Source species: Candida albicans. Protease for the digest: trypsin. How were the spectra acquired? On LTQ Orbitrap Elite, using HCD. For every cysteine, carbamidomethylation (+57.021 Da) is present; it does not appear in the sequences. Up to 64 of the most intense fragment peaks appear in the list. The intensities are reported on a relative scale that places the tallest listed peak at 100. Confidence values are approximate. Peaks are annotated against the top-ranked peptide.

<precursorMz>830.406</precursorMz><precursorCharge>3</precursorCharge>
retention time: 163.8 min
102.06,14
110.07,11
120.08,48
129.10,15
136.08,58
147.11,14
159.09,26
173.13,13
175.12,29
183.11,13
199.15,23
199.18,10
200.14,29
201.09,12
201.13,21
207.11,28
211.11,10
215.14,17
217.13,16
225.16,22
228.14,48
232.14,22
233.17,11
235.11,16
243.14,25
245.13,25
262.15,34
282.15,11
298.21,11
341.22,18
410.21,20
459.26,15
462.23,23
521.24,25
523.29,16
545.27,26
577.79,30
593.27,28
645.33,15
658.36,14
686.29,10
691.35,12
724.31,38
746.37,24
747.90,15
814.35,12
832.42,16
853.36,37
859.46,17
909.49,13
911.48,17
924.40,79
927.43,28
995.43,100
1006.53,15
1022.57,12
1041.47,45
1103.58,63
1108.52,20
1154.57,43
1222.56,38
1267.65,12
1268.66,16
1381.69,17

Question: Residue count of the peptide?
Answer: A total of 22 residues.

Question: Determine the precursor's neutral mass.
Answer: It is 2488.196 Da, since (m/z − 1.00728) × 3 gives that value.

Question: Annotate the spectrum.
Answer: y1+ = 175.12, y2+ = 262.15, y4+ = 462.23, y5+ = 593.27, y6+ = 724.31, y7+ = 853.36, y8+ = 924.40, y9+ = 995.43, y10+ = 1108.52, y11+ = 1222.56, b2+ = 235.11, b6+ = 686.29, b7+ = 814.35, b8+ = 927.43, b9+ = 1041.47, b9++ = 521.24, b10+ = 1154.57, b10++ = 577.79, b11+ = 1267.65, b12+ = 1381.69, b12++ = 691.35, b13++ = 747.90, y2-NH3+ = 245.13, a2+ = 207.11, internal LN-CO = 200.14, internal AE = 201.09, internal LN = 228.14, internal LNL = 341.22, E immonium = 102.06, H immonium = 110.07, Y immonium = 136.08, b11+ M+1 = 1268.66

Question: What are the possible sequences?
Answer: AYNAEHQLNLLNIAAEMMAESR 99%

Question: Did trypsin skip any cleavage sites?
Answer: None.

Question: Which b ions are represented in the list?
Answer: b2, b6, b7, b8, b9, b10, b11, b12 and b13.

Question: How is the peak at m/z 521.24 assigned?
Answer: The m/z 521.24 peak is b9++, meaning the first 9 residues (AYNAEHQLN), charge 2+.